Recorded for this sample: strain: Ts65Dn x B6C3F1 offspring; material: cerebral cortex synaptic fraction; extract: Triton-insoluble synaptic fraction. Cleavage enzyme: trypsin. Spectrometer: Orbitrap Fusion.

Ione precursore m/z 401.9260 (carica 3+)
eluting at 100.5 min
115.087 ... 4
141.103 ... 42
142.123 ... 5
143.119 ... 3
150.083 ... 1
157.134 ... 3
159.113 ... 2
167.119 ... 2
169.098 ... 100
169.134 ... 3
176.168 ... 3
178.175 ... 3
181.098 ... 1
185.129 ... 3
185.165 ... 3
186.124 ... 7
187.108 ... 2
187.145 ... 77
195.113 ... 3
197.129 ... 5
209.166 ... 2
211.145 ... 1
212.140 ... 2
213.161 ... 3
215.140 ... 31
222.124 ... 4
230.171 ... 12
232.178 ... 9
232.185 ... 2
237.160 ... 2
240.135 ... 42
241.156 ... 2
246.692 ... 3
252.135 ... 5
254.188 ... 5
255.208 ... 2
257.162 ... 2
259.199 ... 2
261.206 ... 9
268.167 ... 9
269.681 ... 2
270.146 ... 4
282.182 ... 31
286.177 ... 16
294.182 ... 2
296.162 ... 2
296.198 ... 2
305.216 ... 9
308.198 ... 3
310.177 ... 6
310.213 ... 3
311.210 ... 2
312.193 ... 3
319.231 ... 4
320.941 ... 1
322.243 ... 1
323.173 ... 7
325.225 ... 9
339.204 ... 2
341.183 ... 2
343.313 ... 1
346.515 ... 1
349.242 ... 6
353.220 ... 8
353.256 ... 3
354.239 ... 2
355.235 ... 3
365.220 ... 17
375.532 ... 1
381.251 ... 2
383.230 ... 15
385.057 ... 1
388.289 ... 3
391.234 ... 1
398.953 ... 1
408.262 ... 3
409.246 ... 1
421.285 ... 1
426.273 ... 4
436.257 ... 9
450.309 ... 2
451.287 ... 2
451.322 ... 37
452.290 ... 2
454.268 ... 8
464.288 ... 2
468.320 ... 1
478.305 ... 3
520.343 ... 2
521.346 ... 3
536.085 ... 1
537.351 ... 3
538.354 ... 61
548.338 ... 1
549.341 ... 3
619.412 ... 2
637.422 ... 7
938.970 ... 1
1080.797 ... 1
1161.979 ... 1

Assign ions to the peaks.
451.322  y1
538.354  y2
269.681  y2++
637.422  y3
215.140  b2
286.177  b3
383.230  b4
454.268  b5
520.343  y2-H2O
619.412  y3-H2O
310.213  y3-H2O++
451.287  y6-NH3++
197.129  b2-H2O
268.167  b3-H2O
365.220  b4-H2O
436.257  b5-H2O
549.341  b6-H2O
187.145  a2
355.235  a4
426.273  a5
240.135  int APA
282.182  int IAP
353.220  int IAPA
381.251  int PALV
305.216  whole tag

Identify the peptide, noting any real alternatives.
TIAPALVSK(tmtpro) (prob. 99%)